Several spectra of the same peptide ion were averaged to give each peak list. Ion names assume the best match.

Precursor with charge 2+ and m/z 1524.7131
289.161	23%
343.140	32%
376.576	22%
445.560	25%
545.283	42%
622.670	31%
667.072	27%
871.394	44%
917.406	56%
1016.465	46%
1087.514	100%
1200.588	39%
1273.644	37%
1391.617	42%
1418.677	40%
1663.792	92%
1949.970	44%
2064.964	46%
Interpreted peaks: 289.161 = y3+ +GGR, 545.283 = y6+ +NAA, 917.406 = y9+ +NEE, 1016.465 = y10+ +V, 1087.514 = y11+ +A, 1200.588 = y12+ +L, 1418.677 = y14+ +FA, 1949.970 = y18+, 2064.964 = y19+ +D, 871.394 = b8+, 343.140 = internal PMN
Best match: LSNDPMNVIDWVN(deam)MFALAVNEENAAGGR
Estimated confidence: more likely than not, 75%
Next best: LSN(deam)DPMNVIDWVNMFALAVNEENAAGGR (less likely, 5%); LSNDPMN(deam)VIDWVNMFALAVNEENAAGGR (less likely, 5%)
Same sequence; the site is what is uncertain.
Protein: L-serine dehydratase 1 (sdaA, P16095)

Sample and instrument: Taxonomy: Escherichia coli. Fragmented by HCD.